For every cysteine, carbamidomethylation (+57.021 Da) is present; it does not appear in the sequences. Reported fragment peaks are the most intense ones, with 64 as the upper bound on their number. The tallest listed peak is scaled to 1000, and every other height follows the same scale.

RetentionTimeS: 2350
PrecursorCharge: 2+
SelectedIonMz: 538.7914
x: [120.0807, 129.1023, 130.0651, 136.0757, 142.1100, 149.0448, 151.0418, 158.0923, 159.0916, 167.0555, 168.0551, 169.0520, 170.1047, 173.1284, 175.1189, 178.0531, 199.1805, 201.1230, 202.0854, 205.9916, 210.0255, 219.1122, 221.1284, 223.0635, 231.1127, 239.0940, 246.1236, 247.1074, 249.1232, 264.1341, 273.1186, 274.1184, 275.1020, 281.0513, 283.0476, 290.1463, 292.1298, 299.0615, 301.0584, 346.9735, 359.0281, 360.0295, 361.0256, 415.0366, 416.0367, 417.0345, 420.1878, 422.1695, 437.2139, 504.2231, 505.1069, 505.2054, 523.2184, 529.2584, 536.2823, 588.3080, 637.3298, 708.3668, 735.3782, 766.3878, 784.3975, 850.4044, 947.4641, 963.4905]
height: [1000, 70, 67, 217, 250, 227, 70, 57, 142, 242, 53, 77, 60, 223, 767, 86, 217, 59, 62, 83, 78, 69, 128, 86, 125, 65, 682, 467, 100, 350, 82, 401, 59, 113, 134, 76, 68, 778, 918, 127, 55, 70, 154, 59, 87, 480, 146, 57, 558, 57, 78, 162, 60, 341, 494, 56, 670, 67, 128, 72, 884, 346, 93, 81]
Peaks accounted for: 120.08 -> F immonium, 158.09 -> y1-NH3, 175.12 -> y1, 199.18 -> a2, 588.31 -> y5, 735.38 -> y6, 850.40 -> y7, 963.49 -> y8
Rank 1: LLDFEQVGR
Assignment confidence: 0.99
Alternative assignments: nothing close
Molecular formula: C48H77N13O15 | Precursor error: +1.9 ppm | Intensity explained: 19% | Backbone bonds with an ion: 5 of 8 | Order not shown by the fragments: E5-G8

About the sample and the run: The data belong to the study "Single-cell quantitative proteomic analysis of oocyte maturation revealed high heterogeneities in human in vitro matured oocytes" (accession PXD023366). Material from Homo sapiens was analysed. Conditions of this sample: material: oocyte (single cell); time: germinal vesicle stage; treatment: none (immature). Protein cleavage by trypsin. The peptide ions were fragmented by HCD; the mass spectrometer was Q Exactive HF.